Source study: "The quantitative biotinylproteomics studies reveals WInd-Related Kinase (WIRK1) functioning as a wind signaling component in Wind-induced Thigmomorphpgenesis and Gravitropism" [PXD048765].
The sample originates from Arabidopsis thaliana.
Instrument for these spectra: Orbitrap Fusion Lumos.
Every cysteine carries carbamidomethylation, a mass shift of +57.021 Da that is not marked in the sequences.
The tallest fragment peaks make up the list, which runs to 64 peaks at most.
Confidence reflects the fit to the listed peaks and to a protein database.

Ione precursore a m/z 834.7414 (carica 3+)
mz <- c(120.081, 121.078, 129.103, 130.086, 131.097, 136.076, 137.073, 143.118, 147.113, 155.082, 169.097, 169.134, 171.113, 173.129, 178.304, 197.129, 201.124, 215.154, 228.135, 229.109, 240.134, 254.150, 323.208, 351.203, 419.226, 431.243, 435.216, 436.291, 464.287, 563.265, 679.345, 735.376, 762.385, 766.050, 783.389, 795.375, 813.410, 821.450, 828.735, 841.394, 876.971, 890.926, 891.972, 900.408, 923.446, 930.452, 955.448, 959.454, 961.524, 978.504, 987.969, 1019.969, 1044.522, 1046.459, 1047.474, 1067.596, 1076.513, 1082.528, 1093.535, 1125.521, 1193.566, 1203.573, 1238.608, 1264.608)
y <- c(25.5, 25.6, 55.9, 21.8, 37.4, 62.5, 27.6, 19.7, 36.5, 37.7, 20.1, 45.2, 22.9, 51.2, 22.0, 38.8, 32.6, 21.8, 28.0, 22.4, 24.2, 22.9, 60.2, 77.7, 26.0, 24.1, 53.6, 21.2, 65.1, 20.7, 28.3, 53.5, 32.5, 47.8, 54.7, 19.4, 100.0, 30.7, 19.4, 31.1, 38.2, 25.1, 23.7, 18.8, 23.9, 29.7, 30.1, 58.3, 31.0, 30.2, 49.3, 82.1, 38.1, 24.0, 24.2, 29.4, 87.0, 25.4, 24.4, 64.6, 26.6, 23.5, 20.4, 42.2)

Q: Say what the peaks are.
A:
- y1-H2O, 129.103
- y1-NH3, 130.086
- b2-H2O, 137.073
- y1, 147.113
- b2, 155.082
- int GPV, 254.150
- a4, 323.208
- b4, 351.203
- a5, 436.291
- b5, 464.287
- y9²⁺, 563.265
- y5, 679.345
- y20³⁺, 783.389
- precursor-CH4SO³⁺, 813.410
- precursor-H2O³⁺, 828.735
- y14²⁺, 841.394
- y15²⁺, 890.926
- y16-CH4SO²⁺, 923.446
- y16²⁺, 955.448
- y17-CH4SO²⁺, 987.969
- y17²⁺, 1019.969
- y18-CH4SO²⁺, 1044.522
- y18²⁺, 1076.513
- y9, 1125.521
- b11, 1193.566
- y10, 1238.608
- b12, 1264.608

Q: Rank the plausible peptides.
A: {"PGPVIEEVNEEALM[Oxidation]DAIKEQM[Oxidation]K": "firm"}